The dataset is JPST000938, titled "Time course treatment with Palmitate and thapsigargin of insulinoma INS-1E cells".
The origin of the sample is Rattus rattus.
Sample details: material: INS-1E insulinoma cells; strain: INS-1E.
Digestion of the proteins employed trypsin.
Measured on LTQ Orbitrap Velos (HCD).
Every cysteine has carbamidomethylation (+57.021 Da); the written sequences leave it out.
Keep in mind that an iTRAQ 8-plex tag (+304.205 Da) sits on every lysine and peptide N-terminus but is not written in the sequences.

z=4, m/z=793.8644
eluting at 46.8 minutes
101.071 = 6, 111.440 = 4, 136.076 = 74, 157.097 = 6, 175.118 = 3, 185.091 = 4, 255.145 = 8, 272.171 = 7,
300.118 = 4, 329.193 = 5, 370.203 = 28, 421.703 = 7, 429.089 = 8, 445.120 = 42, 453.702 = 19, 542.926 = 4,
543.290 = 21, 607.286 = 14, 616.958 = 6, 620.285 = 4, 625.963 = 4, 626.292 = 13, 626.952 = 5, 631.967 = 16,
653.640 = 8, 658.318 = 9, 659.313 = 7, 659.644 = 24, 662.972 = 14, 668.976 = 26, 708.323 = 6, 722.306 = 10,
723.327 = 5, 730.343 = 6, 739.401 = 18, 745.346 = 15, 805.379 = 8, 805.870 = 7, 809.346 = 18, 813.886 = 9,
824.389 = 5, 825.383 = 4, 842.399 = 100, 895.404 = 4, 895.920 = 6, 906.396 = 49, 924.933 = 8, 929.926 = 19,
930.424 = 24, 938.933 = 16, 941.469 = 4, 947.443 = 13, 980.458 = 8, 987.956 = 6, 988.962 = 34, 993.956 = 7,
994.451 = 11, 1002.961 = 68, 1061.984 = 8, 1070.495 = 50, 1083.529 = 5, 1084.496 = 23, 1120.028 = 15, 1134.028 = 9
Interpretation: RYDQSEEREEYSQYVPSDSTM[+15.9949]PR, almost certain
Theoretical neutral mass: 3171.4358 Da
Precursor mass error: -2.3 ppm
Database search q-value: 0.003
Measured neutral mass: 3171.428 Da
Residues the ladder does not order: R1-D3, Q4-E6, E7-E10, Y11-S12, S19-M21
Fragment assignments:
imm. Q	101.071
imm. Y	136.076
int PS-CO	157.097
y1	175.118
int PS	185.091
y2-NH3	255.145
y2	272.171
int PSD	300.118
b3 2+	370.203
y8-CH4SO 2+	421.703
y8 2+	453.702
b10 3+	542.926
y5-CH4SO	543.290
y5	607.286
b12 3+	626.292
y6-CH4SO	658.318
y6-CH4SO iso1	659.313
b13 3+	668.976
y6	722.306
b14 3+	723.327
b3	739.401
y7-CH4SO	745.346
b10-NH3 2+	805.379
b10-NH3 2+ iso1	805.870
y7	809.346
b10 2+	813.886
y8-CH4SO	842.399
y8	906.396
b12-H2O 2+	929.926
b12-NH3 2+	930.424
b12 2+	938.933
y9-CH4SO	941.469
b13-H2O 2+	993.956
b13-NH3 2+	994.451
b13 2+	1002.961
b6	1083.529
b14 2+	1084.496
b15 2+	1134.028